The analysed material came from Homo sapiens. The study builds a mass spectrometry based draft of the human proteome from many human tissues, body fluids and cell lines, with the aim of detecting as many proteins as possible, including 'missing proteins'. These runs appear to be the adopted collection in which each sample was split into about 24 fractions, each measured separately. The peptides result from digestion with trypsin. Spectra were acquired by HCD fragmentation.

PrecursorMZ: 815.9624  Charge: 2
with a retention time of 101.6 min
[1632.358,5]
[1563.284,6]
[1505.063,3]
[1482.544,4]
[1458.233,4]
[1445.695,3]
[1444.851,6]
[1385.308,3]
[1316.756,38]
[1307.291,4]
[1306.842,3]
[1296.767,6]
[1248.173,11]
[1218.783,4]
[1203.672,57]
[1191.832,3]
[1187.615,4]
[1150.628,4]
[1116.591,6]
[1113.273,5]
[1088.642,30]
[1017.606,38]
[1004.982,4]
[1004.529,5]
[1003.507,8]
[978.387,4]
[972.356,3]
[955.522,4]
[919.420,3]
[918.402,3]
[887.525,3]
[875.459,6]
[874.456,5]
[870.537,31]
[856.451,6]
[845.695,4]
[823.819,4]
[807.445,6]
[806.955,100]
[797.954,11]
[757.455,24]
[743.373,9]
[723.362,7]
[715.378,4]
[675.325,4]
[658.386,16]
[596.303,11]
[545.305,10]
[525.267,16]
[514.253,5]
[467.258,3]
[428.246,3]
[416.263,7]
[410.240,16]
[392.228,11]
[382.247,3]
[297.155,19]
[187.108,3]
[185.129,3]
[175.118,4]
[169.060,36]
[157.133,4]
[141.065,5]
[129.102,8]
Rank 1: [Acetyl]-SGKLDAFLVLEQLR
Confidence: 0.99
Could also be: nothing close
Modified residues: acetylation on the N-terminus; Formula: C74H123N19O22; Matched intensity: 73%; Source protein: Myosin-11 (MYH11, P35749); Precursor neutral mass: 1629.910 Da
Labelled peaks:
169.06,b2-H2O
175.12,y1
297.16,b3-H2O
410.24,b4-H2O
416.26,y3
428.25,b4
525.27,b5-H2O
545.31,y4
596.30,b6-H2O
658.39,y5
743.37,b7-H2O
757.46,y6
806.96,p-H2O(2+)
807.45,p-NH3(2+)
856.45,b8-H2O
870.54,y7
874.46,b8
875.46,b8+i
955.52,b9-H2O
1017.61,y8
1088.64,y9
1203.67,y10
1316.76,y11
1444.85,y12